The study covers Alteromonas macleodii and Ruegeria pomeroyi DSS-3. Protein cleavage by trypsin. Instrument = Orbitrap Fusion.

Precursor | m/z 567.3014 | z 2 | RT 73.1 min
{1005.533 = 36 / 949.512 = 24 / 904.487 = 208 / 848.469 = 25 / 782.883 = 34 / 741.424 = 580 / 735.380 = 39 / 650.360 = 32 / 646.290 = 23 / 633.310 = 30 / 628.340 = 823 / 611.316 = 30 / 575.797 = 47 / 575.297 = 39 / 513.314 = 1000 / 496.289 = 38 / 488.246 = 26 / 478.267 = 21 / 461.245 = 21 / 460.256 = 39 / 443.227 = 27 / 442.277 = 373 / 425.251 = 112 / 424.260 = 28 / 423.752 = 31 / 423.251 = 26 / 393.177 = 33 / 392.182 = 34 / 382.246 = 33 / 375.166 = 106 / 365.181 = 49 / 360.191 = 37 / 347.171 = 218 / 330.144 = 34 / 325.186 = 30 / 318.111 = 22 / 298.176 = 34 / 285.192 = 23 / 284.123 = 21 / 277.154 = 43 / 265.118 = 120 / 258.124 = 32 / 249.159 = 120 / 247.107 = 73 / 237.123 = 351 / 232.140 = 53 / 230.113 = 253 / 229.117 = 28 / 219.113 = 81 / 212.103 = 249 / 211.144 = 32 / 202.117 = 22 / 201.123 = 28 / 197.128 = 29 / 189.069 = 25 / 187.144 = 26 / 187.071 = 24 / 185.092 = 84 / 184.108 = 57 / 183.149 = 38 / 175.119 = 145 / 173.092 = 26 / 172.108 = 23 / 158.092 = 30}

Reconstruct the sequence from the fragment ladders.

Taking the precursor at m/z 567.3014 with its charge of 2+, we get a neutral mass of 1132.588 Da.

The y ions, taken from the C-terminus, build up from water plus a proton (19.018):
y1 175.119: +156.101 = R
y2 232.140: +57.021 = G
y4 442.277: +210.137 = possibly L/I + P
y5 513.314: +71.037 = A
y6 628.340: +115.026 = D
y7 741.424: +113.084 = L/I
y8 904.487: +163.063 = Y
y9 1005.533: +101.046 = T
Delta mass, final y ion to intact peptide (MH+): 128.06 = possibly Q, or A + G

For the b series, read from the N-terminus and start from a proton (1.007):
b? 230.113: +229.106 = possibly Q + T
b? 393.177: +163.064 = Y

From these steps alone: <128.06>TYLDA<210.137>GR. Mass does not tell L from I, so L stands for either.

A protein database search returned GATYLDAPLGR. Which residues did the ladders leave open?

GA accounts for the 128.06 gap (calc. 128.059).
PL accounts for the 210.137 gap (calc. 210.137).
Its calculated mass is 1132.588 Da, and the precursor gives 1132.588.

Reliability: confident
Ions assigned: [(175.119, "y1 +R"), (232.140, "y2 +G"), (442.277, "y4 +PL"), (513.314, "y5 +A"), (628.340, "y6 +D"), (741.424, "y7 +L"), (904.487, "y8 +Y"), (1005.533, "y9 +T"), (230.113, "b3 +GAT"), (393.177, "b4 +Y"), (158.092, "y1-NH3"), (425.251, "y4-NH3"), (496.289, "y5-NH3"), (611.316, "y6-NH3"), (212.103, "b3-H2O"), (375.166, "b4-H2O"), (488.246, "b5-H2O"), (202.117, "a3"), (365.181, "a4"), (173.092, "internal AT"), (183.149, "internal PL-CO"), (187.071, "internal DA"), (201.123, "internal LD-CO"), (211.144, "internal PL"), (229.117, "internal LD"), (237.123, "internal TY-CO"), (247.107, "internal TY-H2O"), (249.159, "internal YL-CO"), (265.118, "internal TY"), (277.154, "internal YL"), (284.123, "internal DAP"), (392.182, "internal YLD")]